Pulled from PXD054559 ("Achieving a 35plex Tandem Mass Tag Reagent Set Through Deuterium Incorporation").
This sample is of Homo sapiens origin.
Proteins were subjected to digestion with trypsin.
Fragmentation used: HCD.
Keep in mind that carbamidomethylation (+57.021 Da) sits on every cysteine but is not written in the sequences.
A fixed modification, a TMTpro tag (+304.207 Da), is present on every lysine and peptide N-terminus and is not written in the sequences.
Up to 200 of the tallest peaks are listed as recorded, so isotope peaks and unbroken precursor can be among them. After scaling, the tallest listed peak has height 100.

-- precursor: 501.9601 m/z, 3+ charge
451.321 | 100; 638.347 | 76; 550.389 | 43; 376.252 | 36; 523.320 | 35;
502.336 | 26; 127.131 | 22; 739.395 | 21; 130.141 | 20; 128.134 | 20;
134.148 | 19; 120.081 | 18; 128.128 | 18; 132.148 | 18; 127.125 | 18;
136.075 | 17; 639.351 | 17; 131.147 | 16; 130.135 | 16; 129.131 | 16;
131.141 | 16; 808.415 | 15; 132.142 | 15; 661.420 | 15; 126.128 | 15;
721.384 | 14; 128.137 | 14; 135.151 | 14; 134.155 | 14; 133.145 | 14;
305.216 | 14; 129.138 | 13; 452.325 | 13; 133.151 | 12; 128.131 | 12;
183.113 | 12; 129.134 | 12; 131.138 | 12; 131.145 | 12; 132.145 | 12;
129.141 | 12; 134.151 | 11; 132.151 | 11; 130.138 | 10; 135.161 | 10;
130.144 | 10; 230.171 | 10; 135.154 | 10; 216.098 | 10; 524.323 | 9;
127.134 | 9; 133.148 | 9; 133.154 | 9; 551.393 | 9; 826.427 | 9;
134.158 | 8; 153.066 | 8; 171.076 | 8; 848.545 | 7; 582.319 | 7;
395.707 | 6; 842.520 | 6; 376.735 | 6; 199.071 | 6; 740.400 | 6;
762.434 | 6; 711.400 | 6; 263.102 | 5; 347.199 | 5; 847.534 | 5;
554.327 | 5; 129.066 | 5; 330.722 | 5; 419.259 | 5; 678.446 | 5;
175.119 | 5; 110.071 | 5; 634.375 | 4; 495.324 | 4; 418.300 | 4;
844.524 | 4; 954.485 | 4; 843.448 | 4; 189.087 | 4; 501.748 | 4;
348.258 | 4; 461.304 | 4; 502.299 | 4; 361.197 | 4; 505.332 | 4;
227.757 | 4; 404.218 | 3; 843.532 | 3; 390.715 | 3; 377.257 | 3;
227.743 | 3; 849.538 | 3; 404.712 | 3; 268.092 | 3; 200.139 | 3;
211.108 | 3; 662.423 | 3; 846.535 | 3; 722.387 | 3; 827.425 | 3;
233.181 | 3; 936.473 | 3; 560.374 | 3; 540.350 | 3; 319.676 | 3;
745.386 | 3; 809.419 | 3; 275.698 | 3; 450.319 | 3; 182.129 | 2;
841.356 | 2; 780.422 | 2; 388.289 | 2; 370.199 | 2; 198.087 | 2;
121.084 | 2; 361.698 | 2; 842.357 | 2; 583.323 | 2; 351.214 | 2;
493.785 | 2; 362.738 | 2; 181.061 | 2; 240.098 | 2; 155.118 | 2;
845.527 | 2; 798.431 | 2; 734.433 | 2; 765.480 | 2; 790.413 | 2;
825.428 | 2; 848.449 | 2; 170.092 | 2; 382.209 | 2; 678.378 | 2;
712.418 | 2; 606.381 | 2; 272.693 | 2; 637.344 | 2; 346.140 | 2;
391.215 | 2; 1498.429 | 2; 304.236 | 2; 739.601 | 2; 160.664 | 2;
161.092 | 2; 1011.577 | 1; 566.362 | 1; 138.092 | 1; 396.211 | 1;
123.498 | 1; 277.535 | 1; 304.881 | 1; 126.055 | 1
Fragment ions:
y1 451.32
y2 550.39
y2^2 275.70
y3 678.45
y4 765.48
b1 376.25
b2 523.32
b3 638.35
b4 739.40
b5 826.43
b6 954.49
y3-NH3 661.42
b4-H2O 721.38
b5-H2O 808.42
b6-H2O 936.47
a1 348.26
a2 495.32
a4 711.40
a5 798.43
internal TS-CO 161.09
internal TS-H2O 171.08
internal TS 189.09
internal SQ-H2O 198.09
internal SQ 216.10
internal FD 263.10
F immonium 120.08
cleaved tag 305.22
tag reporter 126.13
tag reporter 127.13
tag reporter 127.13
tag reporter 127.13
tag reporter 128.13
tag reporter 128.13
tag reporter 128.13
tag reporter 128.14
tag reporter 129.13
tag reporter 129.13
tag reporter 129.14
tag reporter 129.14
tag reporter 130.14
tag reporter 130.14
tag reporter 130.14
tag reporter 130.14
tag reporter 131.14
tag reporter 131.14
tag reporter 131.15
tag reporter 131.15
tag reporter 132.14
tag reporter 132.15
tag reporter 132.15
tag reporter 132.15
tag reporter 133.15
tag reporter 133.15
tag reporter 133.15
tag reporter 133.15
tag reporter 134.15
tag reporter 134.15
tag reporter 134.16
tag reporter 134.16
tag reporter 135.15
tag reporter 135.15
tag reporter 135.16
F immonium+i 121.08
b1+i 377.26
y1+i 452.33
b2+i 524.32
y2+i 551.39
b3+i 639.35
y3-NH3+i 662.42
b4-H2O+i 722.39
b4+i 740.40
b5-H2O+i 809.42
b5+i 827.43
Ranked matches: {"AFDTSQVK": 0.99}
PTMs: only the fixed ones
Formula: C55[13C]14H112N12[15N]4O20
Matched intensity: 76%
Backbone bonds with an ion: 7 of 7
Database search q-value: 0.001
Source protein: Spectrin alpha chain, non-erythrocytic 1 (SPTAN1, Q13813)
Residues: 1729-1736
Neutral mass: 1502.858 Da
Termini: one end was not made by the enzyme
Stretches of unproven order: none